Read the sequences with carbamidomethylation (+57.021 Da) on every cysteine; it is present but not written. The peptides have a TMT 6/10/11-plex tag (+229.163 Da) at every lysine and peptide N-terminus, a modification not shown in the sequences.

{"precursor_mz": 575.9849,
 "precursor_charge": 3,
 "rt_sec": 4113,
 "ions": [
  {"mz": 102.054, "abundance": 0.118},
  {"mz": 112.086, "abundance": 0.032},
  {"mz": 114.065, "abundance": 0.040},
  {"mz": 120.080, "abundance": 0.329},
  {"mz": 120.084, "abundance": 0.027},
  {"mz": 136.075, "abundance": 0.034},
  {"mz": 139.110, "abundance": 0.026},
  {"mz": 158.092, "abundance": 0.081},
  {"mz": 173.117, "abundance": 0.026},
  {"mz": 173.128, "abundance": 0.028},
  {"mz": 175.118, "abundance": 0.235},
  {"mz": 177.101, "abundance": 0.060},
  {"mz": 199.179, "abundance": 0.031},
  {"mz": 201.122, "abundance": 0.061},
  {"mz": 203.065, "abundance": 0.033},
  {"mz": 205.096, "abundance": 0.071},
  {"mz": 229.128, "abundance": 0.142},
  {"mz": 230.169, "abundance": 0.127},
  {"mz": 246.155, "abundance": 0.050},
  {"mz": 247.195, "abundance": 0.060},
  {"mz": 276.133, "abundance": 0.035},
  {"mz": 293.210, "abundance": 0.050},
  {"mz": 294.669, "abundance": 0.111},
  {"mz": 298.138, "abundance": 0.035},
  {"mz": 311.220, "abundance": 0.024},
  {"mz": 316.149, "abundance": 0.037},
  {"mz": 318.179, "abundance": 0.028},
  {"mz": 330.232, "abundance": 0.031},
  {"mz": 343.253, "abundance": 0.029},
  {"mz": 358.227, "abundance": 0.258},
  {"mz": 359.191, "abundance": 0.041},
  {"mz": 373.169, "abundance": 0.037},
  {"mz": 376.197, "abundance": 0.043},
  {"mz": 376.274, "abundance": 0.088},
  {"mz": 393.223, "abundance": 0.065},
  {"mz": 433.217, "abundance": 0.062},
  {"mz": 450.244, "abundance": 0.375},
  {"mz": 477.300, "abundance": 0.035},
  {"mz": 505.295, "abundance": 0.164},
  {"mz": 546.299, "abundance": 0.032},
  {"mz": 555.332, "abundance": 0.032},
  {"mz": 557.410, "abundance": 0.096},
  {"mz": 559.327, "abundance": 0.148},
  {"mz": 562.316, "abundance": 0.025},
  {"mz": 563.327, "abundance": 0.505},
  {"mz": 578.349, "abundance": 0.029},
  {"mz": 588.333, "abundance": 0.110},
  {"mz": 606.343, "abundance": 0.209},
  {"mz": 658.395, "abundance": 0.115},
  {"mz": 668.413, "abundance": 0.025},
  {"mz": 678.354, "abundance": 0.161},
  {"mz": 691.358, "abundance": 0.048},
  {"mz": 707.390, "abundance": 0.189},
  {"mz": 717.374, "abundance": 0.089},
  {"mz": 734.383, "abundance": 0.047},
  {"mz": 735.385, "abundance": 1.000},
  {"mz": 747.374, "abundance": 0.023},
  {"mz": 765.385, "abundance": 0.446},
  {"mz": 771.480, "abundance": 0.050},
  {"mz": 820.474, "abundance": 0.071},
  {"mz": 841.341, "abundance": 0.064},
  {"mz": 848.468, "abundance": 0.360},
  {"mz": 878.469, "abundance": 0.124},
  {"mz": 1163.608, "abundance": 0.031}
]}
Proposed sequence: QFTELLSDIGFAR (confidence 0.99)
Modified residues: only the fixed ones
Molecular formula: C76[13C]4H125N18[15N]O23
Theoretical neutral mass: 1724.9300 Da
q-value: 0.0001
Stretches of unproven order: none
Annotated peaks:
102.05 E immonium
112.09 R-17 immonium
120.08 F immonium
158.09 y1-17
173.13 internal LS-28
175.12 y1
177.10 internal GF-28
201.12 internal LS
203.07 internal SD
205.10 internal GF
229.13 y2-17
230.17 tag ion
246.16 y2
276.13 internal GFA
298.14 internal LSD-18
316.15 internal LSD
318.18 internal IGF
330.23 a1
358.23 b1
373.17 internal SDIG
376.20 y3-17
393.22 y3
433.22 y4-17
450.24 y4
477.30 a2
505.30 b2
546.30 y5-17
563.33 y5
578.35 a3
588.33 b3-18
606.34 b3
678.35 y6
707.39 a4
717.37 b4-18
735.39 b4
747.37 y7-18
765.39 y7
820.47 a5
848.47 b5
878.47 y8
1163.61 b8

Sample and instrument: The sample material stems from Homo sapiens. Cells lysed in RapiGest/HEPES, reduced (DTT), alkylated (iodoacetamide), two-step trypsin digestion, iST desalting, TMT-10plex labelling, high-pH reversed-phase fractionation; nanoLC C18 on Q Exactive Plus, DDA top-10. The enzyme used for digestion was trypsin. Fragmentation method: HCD.